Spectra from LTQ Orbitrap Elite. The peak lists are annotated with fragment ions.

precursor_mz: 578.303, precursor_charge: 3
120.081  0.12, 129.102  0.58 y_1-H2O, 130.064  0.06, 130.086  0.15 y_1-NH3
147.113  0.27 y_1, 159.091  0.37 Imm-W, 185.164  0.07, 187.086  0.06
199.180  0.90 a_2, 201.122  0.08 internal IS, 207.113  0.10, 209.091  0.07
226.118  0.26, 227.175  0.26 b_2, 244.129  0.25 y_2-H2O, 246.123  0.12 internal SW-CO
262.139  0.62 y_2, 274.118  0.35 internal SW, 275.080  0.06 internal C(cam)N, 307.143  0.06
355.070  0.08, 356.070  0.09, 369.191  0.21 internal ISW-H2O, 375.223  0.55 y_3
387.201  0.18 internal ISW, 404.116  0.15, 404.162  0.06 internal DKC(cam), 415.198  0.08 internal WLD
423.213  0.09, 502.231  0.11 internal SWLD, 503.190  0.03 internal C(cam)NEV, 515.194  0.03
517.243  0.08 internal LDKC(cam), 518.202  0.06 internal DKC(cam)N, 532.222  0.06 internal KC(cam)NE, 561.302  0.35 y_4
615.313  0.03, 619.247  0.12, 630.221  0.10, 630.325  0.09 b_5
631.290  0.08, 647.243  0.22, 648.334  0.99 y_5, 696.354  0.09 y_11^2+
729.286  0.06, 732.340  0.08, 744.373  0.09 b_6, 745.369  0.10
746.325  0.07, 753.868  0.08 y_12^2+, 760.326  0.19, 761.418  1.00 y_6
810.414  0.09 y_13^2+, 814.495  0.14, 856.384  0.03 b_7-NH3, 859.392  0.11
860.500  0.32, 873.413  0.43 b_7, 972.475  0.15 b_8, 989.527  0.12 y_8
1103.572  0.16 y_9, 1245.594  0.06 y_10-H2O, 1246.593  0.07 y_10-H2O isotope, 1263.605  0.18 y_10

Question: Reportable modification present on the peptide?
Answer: Yes, modified as follows: carbamidomethylation on C5.

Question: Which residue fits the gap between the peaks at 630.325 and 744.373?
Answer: Delta = 114.048; match: asparagine (N) (residue mass 114.043).

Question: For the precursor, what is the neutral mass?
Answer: 1731.887 Da. Working: subtract the proton mass 1.00728 from the m/z, then multiply by 3.

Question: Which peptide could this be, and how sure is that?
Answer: ILDKC(cam)NEVISWLDK
Posterior probability: 0.99
Other candidates: none

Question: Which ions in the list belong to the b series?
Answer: b2, b5, b6, b7 and b8.

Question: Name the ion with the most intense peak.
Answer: Ion: y_6. m/z: 761.418. Corresponds to the last 6 residues (ISWLDK), charge 1+.

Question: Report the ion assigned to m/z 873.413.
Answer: The peak at m/z 873.413 comes from b_7, that is, the first 7 residues (ILDKCNE), charge 1+.